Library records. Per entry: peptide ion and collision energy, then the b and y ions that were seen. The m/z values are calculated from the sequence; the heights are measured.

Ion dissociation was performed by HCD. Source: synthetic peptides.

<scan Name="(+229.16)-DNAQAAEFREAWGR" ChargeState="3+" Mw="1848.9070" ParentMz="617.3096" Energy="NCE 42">
<masses>175.119 232.140 245.132 345.197 387.704 418.220 459.240 461.238 489.257 530.277 561.278 596.797 616.815 618.299 658.336 660.826 681.336 696.344 729.373 753.366 800.410 929.453</masses>
<heights>77 20 2 44 4 18 100 41 47 70 3 4 7 36 63 3 6 5 31 15 12 10</heights>
<ann>"y1" "y2" "y4^2" "b1" "y6^2" "y3" "b2" "y7^2" "y4" "b3" "y9^2" "y10^2" "b9^2" "y5" "b4" "y11^2" "b10^2" "y12^2" "b5" "y13^2" "b6" "b7"</ann>
</scan>

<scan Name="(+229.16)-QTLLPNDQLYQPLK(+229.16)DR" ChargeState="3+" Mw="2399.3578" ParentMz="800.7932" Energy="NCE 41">
<masses>175.119 290.146 358.229 429.274 459.276 493.303 572.361 574.835 631.377 647.404 685.445 695.406 760.488 857.541 896.540 985.599 1011.567 1113.630 1139.626 1148.662 1252.710 1261.747 1389.805 1504.832 1543.832 1715.928</masses>
<heights>42 5 46 9 74 2 100 4 3 3 98 4 2 28 3 6 10 1 4 12 1 4 4 1 2 5</heights>
<ann>"y1" "y2" "b1" "y5^2" "b2" "y6^2" "b3" "y7^2" "y8^2" "y3" "b4" "y9^2" "y4" "y5" "b6" "y6" "b7" "b15^2" "b8" "y7" "b9" "y8" "y9" "y10" "b11" "y12"</ann>
</scan>

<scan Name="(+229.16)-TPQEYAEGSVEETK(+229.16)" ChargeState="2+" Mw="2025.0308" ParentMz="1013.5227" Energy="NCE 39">
<masses>331.218 376.276 477.323 556.329 606.366 685.372 735.409 834.477 848.435 919.472 921.509 978.531 1048.515 1105.536 1107.573 1178.610 1192.568 1291.637 1341.674 1470.716 1695.828</masses>
<heights>100 42 47 13 26 28 23 8 13 8 8 19 5 3 9 10 3 1 5 2 2</heights>
<ann>"b1" "y1" "y2" "b3" "y3" "b4" "y4" "y5" "b5" "b6" "y6" "y7" "b7" "b8" "y8" "y9" "b9" "b10" "y10" "y11" "y13"</ann>
</scan>

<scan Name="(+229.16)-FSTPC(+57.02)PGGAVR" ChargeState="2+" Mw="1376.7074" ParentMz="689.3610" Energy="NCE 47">
<masses>175.119 274.187 345.224 377.239 402.246 459.267 464.271 556.320 565.318 716.351 813.404 822.402 914.451 1001.483 1033.497</masses>
<heights>100 9 4 56 7 6 51 30 70 3 19 16 2 4 3</heights>
<ann>"y1" "y2" "y3" "b1" "y4" "y5" "b2" "y6" "b3" "y7" "y8" "b5" "y9" "y10" "b8"</ann>
</scan>

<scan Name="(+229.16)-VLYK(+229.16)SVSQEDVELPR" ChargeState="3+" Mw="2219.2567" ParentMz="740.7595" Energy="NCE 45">
<masses>175.119 272.172 329.239 385.256 442.323 481.826 514.298 525.342 574.876 605.386 613.367 618.392 728.394 746.942 804.456 857.436 985.495 1072.527 1258.627</masses>
<heights>73 61 100 58 62 18 11 26 19 28 84 15 21 15 56 7 6 22 18</heights>
<ann>"y1" "y2" "b1" "y3" "b2" "b4^2" "y4" "b5^2" "b6^2" "b3" "y5" "b7^2" "y6" "b9^2" "b10^2" "y7" "y8" "y9" "y11"</ann>
</scan>

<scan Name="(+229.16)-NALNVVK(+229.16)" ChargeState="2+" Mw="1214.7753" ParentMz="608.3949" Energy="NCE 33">
<masses>344.213 376.276 415.250 475.344 528.334 574.413 642.377 688.456 741.446 801.540 840.514 872.577</masses>
<heights>65 100 72 65 57 28 55 54 46 31 30 23</heights>
<ann>"b1" "y1" "b2" "y2" "b3" "y3" "b4" "y4" "b5" "y5" "b6" "y6"</ann>
</scan>

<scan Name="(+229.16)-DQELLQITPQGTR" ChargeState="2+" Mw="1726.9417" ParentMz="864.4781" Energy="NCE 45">
<masses>175.119 276.167 333.188 345.197 461.247 473.256 558.299 602.298 659.347 715.382 772.431 828.466 900.490 956.525 1013.574 1069.609 1126.658 1383.759</masses>
<heights>45 5 11 100 2 42 21 87 4 44 4 19 3 10 2 1 3 2</heights>
<ann>"y1" "y2" "y3" "b1" "y4" "b2" "y5" "b3" "y6" "b4" "y7" "b5" "y8" "b6" "y9" "b7" "y10" "y12"</ann>
</scan>

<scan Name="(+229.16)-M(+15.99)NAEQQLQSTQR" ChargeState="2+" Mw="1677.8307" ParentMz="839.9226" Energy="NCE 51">
<masses>175.119 303.178 377.206 404.225 491.249 562.286 619.316 691.328 732.400 819.387 860.458 988.517 1117.560 1188.597 1302.640</masses>
<heights>100 23 6 16 27 8 8 7 8 3 4 5 2 1 2</heights>
<ann>"y1" "y2" "b1" "y3" "b2" "b3" "y5" "b4" "y6" "b5" "y7" "y8" "y9" "y10" "y11"</ann>
</scan>

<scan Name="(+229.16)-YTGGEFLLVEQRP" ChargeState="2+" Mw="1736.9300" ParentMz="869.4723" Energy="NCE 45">
<masses>116.071 272.172 393.234 400.230 494.281 529.273 551.303 608.324 628.341 737.367 741.425 854.509 884.435 997.519 1001.578 1110.603 1187.642 1209.672 1244.663 1345.711</masses>
<heights>17 15 47 52 16 6 11 20 4 100 7 3 82 39 7 12 3 2 5 6</heights>
<ann>"y1" "y2" "b1" "y3" "b2" "y4" "b3" "b4" "y5" "b5" "y6" "y7" "b6" "b7" "y8" "b8" "y10" "b9" "y11" "y12"</ann>
</scan>